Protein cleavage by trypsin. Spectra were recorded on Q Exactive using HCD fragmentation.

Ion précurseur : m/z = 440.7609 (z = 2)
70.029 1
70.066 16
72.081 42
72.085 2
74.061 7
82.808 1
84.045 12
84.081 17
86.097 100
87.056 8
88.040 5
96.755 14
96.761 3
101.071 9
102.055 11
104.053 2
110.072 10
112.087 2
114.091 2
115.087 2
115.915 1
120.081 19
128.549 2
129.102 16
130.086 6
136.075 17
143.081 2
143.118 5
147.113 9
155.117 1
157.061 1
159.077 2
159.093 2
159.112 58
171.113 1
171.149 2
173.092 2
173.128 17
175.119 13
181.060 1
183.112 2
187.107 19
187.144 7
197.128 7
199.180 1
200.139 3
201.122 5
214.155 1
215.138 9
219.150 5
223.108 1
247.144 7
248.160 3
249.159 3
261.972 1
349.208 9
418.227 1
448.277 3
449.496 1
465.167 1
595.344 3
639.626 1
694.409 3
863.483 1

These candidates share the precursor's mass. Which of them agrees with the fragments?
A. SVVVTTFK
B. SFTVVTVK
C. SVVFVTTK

The answer is SVVFVTTK, option C.

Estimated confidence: near certain
Assigned peaks:
ion	m/z
y1	147.113
y2	248.160
y3	349.208
y4	448.277
y5	595.344
y6	694.409
b2	187.107
y1-H2O	129.102
y1-NH3	130.086
a2	159.112
immonium V	72.081
immonium T	74.061
immonium K-NH3	84.081
immonium F	120.081